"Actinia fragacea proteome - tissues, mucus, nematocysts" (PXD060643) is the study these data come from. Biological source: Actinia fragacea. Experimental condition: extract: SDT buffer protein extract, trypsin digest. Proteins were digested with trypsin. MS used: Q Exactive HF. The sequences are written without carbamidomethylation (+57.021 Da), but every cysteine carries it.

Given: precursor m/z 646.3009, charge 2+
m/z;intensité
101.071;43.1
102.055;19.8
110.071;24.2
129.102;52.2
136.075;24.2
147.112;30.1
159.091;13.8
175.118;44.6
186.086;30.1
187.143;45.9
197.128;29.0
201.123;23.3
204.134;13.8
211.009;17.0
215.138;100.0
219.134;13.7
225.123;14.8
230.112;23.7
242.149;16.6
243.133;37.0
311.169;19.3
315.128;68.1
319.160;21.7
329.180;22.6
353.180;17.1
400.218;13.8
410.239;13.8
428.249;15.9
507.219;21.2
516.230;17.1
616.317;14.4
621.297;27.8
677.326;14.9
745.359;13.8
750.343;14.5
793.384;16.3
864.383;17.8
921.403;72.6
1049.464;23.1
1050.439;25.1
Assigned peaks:
y1	175.12
y5	621.30
y6	750.34
y7	864.38
y8	921.40
y9	1049.46
b2	243.13
y9-H2O²⁺	516.23
b2-H2O	225.12
b3-H2O	353.18
a1	102.06
a2	215.14
imm. Q	101.07
Top hit: ELQGNESLMDR
How sure: 0.99
Modified residues: none
Explained intensity: 41%
Protein match: Valine--tRNA ligase (LOC116300703, A0A6P8IFF6)
Position in protein: 810-820
Order taken from the database: E1-L2, S7-D10